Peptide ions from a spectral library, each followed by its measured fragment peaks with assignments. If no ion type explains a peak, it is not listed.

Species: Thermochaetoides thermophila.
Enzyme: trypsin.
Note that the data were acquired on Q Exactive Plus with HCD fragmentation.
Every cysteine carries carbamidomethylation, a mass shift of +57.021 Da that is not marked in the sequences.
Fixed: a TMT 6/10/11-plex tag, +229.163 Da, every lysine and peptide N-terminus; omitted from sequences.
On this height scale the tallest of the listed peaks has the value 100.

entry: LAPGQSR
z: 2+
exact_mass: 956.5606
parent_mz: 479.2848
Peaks
moz 783.449, RelativeIntensity 8, label b6; moz 696.422, RelativeIntensity 25, label b5; moz 668.431, RelativeIntensity 13, label a5; moz 615.320, RelativeIntensity 44, label y6; moz 598.293, RelativeIntensity 10, label y6-17; moz 568.365, RelativeIntensity 28, label b4;
moz 544.283, RelativeIntensity 43, label y5; moz 527.255, RelativeIntensity 19, label y5-17; moz 470.281, RelativeIntensity 16, label prec-18(2+); moz 414.290, RelativeIntensity 77, label b2; moz 386.295, RelativeIntensity 11, label a2; moz 354.176, RelativeIntensity 5, label int. APGQ;
moz 343.253, RelativeIntensity 43, label b1; moz 315.259, RelativeIntensity 22, label a1; moz 283.139, RelativeIntensity 9, label int. PGQ; moz 262.150, RelativeIntensity 6, label y2; moz 245.124, RelativeIntensity 17, label y2-17; moz 230.170, RelativeIntensity 100, label intact tag;
moz 175.119, RelativeIntensity 49, label y1; moz 158.092, RelativeIntensity 18, label y1-17; moz 112.087, RelativeIntensity 9, label R-17 immonium
//
Match confidence: 98%

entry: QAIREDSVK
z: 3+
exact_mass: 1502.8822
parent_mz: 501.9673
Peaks
moz 1012.520, RelativeIntensity 4, label b7-17; moz 945.517, RelativeIntensity 4, label y6-17; moz 925.492, RelativeIntensity 8, label b6-17; moz 810.472, RelativeIntensity 5, label b5-17; moz 806.445, RelativeIntensity 16, label y5; moz 788.438, RelativeIntensity 6, label y5-18;
moz 681.424, RelativeIntensity 16, label b4-17; moz 677.402, RelativeIntensity 18, label y4; moz 660.379, RelativeIntensity 4, label y4-17; moz 659.390, RelativeIntensity 6, label y4-18; moz 564.816, RelativeIntensity 6, label b8(2+); moz 562.375, RelativeIntensity 74, label y3;
moz 542.349, RelativeIntensity 24, label b3; moz 538.318, RelativeIntensity 4, label y7(2+); moz 515.279, RelativeIntensity 9, label b7(2+); moz 496.295, RelativeIntensity 14, label prec-17(3+); moz 495.963, RelativeIntensity 11, label prec-18(3+); moz 475.343, RelativeIntensity 22, label y2;
moz 471.763, RelativeIntensity 100, label b6(2+); moz 429.265, RelativeIntensity 29, label b2; moz 414.248, RelativeIntensity 5, label b5(2+); moz 376.275, RelativeIntensity 59, label y1; moz 358.227, RelativeIntensity 12, label b1; moz 349.728, RelativeIntensity 13, label b4(2+);
moz 330.233, RelativeIntensity 4, label a1; moz 230.170, RelativeIntensity 48, label intact tag
//
Match confidence: 99%

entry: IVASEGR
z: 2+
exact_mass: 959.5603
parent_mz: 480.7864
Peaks
moz 786.462, RelativeIntensity 17, label b6; moz 729.433, RelativeIntensity 66, label b5; moz 711.420, RelativeIntensity 12, label b5-18; moz 701.438, RelativeIntensity 20, label a5; moz 618.319, RelativeIntensity 60, label y6; moz 601.294, RelativeIntensity 4, label y6-17;
moz 600.391, RelativeIntensity 40, label b4; moz 600.310, RelativeIntensity 2, label y6-18; moz 582.381, RelativeIntensity 11, label b4-18; moz 572.394, RelativeIntensity 6, label a4; moz 519.251, RelativeIntensity 20, label y5; moz 513.359, RelativeIntensity 41, label b3;
moz 502.225, RelativeIntensity 4, label y5-17; moz 485.363, RelativeIntensity 3, label a3; moz 471.781, RelativeIntensity 13, label prec-18(2+); moz 448.214, RelativeIntensity 7, label y4; moz 442.322, RelativeIntensity 31, label b2; moz 431.186, RelativeIntensity 7, label y4-17;
moz 414.328, RelativeIntensity 5, label a2; moz 361.182, RelativeIntensity 3, label y3; moz 344.156, RelativeIntensity 3, label y3-17; moz 343.253, RelativeIntensity 41, label b1; moz 315.258, RelativeIntensity 29, label a1; moz 232.140, RelativeIntensity 100, label y2;
moz 230.170, RelativeIntensity 56, label intact tag; moz 217.081, RelativeIntensity 4, label int. SE; moz 215.113, RelativeIntensity 23, label y2-17; moz 175.119, RelativeIntensity 28, label y1; moz 158.092, RelativeIntensity 23, label y1-17; moz 157.108, RelativeIntensity 2, label y1-18;
moz 112.087, RelativeIntensity 9, label R-17 immonium
//
Match confidence: 99%

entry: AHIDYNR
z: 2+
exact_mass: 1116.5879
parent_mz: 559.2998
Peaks
moz 943.483, RelativeIntensity 14, label b6; moz 915.491, RelativeIntensity 3, label a6; moz 829.440, RelativeIntensity 9, label b5; moz 817.394, RelativeIntensity 28, label y6; moz 801.445, RelativeIntensity 5, label a5; moz 800.369, RelativeIntensity 4, label y6-17;
moz 680.335, RelativeIntensity 15, label y5; moz 666.376, RelativeIntensity 96, label b4; moz 567.251, RelativeIntensity 13, label y4; moz 551.349, RelativeIntensity 17, label b3; moz 550.788, RelativeIntensity 21, label prec-17(2+); moz 550.295, RelativeIntensity 7, label prec-18(2+);
moz 550.226, RelativeIntensity 3, label y4-17; moz 523.355, RelativeIntensity 6, label a3; moz 472.244, RelativeIntensity 4, label b6(2+); moz 452.224, RelativeIntensity 100, label y3; moz 438.265, RelativeIntensity 34, label b2; moz 435.197, RelativeIntensity 9, label y3-17;
moz 415.223, RelativeIntensity 4, label b5(2+); moz 410.270, RelativeIntensity 8, label a2; moz 409.200, RelativeIntensity 5, label y6(2+); moz 366.176, RelativeIntensity 4, label int. HID; moz 333.691, RelativeIntensity 24, label b4(2+); moz 301.206, RelativeIntensity 26, label b1;
moz 289.161, RelativeIntensity 4, label y2; moz 279.097, RelativeIntensity 3, label int. DY; moz 278.112, RelativeIntensity 2, label int. YN; moz 273.212, RelativeIntensity 13, label a1; moz 272.134, RelativeIntensity 10, label y2-17; moz 251.149, RelativeIntensity 3, label int. HI;
moz 251.102, RelativeIntensity 3, label int. DY-28; moz 230.170, RelativeIntensity 29, label intact tag; moz 223.155, RelativeIntensity 2, label int. HI-28; moz 175.118, RelativeIntensity 32, label y1; moz 158.092, RelativeIntensity 5, label y1-17; moz 136.075, RelativeIntensity 7, label Y immonium;
moz 112.087, RelativeIntensity 6, label R-17 immonium; moz 110.071, RelativeIntensity 5, label H immonium
//
Match confidence: 99%